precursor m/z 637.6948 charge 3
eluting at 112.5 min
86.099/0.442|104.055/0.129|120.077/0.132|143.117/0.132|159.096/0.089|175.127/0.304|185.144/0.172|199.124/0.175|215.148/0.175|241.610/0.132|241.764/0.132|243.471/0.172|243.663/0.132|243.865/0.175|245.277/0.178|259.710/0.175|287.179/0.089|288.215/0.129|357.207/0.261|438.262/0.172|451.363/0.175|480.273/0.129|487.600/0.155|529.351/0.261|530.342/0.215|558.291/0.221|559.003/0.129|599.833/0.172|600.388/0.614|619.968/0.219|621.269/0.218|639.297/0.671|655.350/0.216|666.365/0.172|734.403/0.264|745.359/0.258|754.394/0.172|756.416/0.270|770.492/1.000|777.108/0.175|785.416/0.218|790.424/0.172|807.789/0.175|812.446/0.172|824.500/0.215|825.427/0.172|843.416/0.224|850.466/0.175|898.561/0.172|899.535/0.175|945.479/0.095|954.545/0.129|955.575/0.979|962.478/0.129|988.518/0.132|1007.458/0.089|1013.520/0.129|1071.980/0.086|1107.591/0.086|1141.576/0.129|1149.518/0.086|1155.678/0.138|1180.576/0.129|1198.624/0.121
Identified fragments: 770.492: y7; 955.575: y9; 600.388: y5; 86.099: imm. L/I; 529.351: y4; 843.416: b8; 558.291: b5; 655.350: b6; 825.427: b8-H2O; 898.561: y8; 1155.678: y11; 1013.520: b10; 1141.576: b11; 1180.576: b12-H2O; 1198.624: b12
Peptide: FALPEPTSIGQGLAQLLR 99%
PTMs: none | Elemental formula: C87H143N23O25 | Calculated monoisotopic mass: 1910.0625 Da | Backbone bonds with an ion: 10 of 17 | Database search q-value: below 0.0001 | Species: Pseudomonas fluorescens

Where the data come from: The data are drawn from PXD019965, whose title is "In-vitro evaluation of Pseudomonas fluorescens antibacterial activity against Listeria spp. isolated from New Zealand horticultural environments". Taxonomy: Pseudomonas fluorescens. Sample conditions: material: cells; medium: BHI broth; time: 24 h growth; extract: whole-cell lysate, tryptic digest. Proteolysis: trypsin. Instrument for these spectra: TripleTOF 6600.